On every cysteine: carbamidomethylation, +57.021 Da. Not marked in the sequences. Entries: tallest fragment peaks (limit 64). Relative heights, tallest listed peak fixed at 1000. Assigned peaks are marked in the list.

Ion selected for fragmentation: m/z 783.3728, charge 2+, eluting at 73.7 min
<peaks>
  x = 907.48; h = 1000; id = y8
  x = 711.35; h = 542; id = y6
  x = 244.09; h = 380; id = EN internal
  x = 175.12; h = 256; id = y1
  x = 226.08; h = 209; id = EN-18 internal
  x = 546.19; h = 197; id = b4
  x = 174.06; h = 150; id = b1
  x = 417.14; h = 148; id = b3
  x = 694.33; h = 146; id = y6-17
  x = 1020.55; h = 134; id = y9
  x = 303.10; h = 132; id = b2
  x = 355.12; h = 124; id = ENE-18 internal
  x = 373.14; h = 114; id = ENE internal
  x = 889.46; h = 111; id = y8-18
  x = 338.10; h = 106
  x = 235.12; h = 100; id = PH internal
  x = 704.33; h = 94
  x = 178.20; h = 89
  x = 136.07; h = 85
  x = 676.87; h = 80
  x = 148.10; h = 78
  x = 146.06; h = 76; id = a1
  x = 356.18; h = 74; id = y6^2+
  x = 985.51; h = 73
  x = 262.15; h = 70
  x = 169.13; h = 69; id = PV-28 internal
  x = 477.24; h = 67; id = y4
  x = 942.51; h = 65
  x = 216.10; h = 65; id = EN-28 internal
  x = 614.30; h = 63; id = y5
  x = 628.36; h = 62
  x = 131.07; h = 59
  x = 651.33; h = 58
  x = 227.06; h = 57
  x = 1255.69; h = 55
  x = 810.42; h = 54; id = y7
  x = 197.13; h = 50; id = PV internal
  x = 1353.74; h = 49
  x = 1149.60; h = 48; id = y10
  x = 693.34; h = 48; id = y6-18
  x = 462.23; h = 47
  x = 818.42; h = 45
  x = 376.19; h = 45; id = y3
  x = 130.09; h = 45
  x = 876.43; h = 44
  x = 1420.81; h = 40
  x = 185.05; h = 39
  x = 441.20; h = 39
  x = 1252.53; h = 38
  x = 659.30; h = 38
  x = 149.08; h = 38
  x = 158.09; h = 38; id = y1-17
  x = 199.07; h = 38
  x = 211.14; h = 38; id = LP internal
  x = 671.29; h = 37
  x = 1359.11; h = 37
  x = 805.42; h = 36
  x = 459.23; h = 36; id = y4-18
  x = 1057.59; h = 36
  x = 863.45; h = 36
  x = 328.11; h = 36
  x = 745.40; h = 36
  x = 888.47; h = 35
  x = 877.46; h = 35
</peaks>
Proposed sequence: (ac)-MENELPVPHTSNR - firm, 99%
Calculated mass: 1564.7304 Da; Precursor error: +0.4 ppm; Matched intensity: 71%; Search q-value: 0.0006; Protein match: Polyhomeotic-like protein 2 (Phc2, Q9QWH1); Species: Mus musculus; Order taken from the database: S11-N12

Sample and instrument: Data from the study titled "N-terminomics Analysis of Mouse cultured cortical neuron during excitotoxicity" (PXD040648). The sample was sourced from Mus musculus. The study asks which neuronal proteins are proteolytically processed during glutamate-induced excitotoxicity, using N-terminomics (TAILS) on cultured mouse cortical neurons. Untreated neurons and neurons treated with 100 µM glutamate, with or without 20 µM calpeptin, for 30 or 240 min were differentially dimethyl-labelled and combined 1:1, in three biological replicates. These runs appear to be fractions of a calpeptin plus glutamate, 240 min, replicate 3 mix. The protease used was trypsin. The instrument was LTQ Orbitrap, and the fragmentation method was HCD.